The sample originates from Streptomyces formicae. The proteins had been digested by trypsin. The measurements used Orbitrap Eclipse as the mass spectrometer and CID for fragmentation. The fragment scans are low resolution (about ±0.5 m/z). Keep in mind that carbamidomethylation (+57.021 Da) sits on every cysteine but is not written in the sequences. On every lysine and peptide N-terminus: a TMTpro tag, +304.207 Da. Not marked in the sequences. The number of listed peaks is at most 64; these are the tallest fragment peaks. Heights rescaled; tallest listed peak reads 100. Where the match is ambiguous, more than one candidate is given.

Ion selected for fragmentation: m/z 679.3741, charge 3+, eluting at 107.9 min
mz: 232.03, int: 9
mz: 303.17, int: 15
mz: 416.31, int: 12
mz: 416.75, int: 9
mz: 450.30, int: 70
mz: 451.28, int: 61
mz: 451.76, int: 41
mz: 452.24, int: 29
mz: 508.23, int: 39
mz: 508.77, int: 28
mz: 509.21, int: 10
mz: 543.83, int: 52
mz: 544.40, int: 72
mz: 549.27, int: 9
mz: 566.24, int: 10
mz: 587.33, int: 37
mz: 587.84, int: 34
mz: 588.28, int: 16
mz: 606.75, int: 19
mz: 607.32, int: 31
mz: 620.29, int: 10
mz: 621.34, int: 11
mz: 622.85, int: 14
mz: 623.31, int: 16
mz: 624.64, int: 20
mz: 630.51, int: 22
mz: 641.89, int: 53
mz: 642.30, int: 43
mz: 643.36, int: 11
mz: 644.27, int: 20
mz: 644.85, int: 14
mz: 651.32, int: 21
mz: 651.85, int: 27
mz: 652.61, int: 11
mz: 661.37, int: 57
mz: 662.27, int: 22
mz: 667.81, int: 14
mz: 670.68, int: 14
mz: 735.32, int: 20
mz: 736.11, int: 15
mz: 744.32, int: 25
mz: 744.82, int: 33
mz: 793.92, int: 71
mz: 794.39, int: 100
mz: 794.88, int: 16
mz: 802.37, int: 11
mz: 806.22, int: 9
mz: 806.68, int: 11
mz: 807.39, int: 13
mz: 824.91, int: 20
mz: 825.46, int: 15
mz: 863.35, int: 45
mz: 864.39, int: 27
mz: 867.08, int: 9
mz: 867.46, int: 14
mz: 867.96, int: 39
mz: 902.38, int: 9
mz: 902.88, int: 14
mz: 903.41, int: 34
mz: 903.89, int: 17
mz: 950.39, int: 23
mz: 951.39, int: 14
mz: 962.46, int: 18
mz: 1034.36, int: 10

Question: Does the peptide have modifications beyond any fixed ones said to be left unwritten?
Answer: No, none to report.

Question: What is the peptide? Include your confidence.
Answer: GADVLAALASGADAVFAGR - 98%

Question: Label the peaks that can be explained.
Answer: 232.03 = y2 | 303.17 = y3 | 450.30 = y4 | 543.83 = b9^2 | 549.27 = y5 | 587.33 = b10^2 | 620.29 = y6 | 642.30 = b12-18^2 | 651.32 = b12^2 | 735.32 = y7 | 744.32 = b14^2 | 794.39 = b15^2 | 802.37 = y17^2 | 806.22 = y8 | 863.35 = y9 | 864.39 = y9 13C | 867.96 = b16^2 | 902.38 = b7 | 903.41 = b17^2 | 950.39 = y10 | 951.39 = y10 13C

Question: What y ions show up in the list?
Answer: y2, y3, y4, y5, y6, y7, y8, y9, y10 and y17.

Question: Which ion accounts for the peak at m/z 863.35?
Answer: The ion at m/z 863.35 is y9, corresponding to the last 9 residues (GADAVFAGR), charge 1+.

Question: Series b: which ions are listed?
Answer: b7, b9, b10, b12, b14, b15, b16 and b17.